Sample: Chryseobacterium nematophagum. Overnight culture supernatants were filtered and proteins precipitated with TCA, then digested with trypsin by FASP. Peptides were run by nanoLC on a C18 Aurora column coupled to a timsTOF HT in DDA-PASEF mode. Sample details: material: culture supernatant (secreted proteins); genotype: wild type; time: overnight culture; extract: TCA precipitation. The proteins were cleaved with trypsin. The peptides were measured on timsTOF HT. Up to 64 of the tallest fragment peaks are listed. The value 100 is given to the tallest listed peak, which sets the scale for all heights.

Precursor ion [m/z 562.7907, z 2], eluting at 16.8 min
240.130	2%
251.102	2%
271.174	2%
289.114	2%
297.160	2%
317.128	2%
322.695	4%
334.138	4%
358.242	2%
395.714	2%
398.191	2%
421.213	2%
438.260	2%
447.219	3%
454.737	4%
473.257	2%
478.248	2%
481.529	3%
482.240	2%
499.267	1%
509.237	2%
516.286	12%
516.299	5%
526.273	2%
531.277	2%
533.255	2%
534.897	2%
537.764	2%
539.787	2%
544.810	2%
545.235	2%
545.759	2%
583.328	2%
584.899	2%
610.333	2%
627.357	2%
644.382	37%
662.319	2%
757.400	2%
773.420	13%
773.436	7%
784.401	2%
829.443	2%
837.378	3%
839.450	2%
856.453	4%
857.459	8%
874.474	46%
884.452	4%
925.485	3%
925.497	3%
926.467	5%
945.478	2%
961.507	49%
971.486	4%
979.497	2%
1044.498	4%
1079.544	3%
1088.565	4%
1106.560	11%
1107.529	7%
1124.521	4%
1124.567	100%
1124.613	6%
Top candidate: YSTEKNNLR (confidence 50%); alternatively YSTEKNNIR (confidence 50%)
These differ only by I and L, which have the same mass.
Observed mass: 1123.567 Da
Explained peaks (best match):
* 251.102 = b2
* 271.174 = y2-NH3
* 322.695 = y5(2+)
* 334.138 = b3-H2O
* 499.267 = y4-NH3
* 516.286 = y4
* 627.357 = y5-NH3
* 644.382 = y5
* 773.420 = y6
* 837.378 = b7
* 856.453 = y7-H2O
* 857.459 = y7-NH3
* 874.474 = y7
* 961.507 = y8
* 1124.567 = prec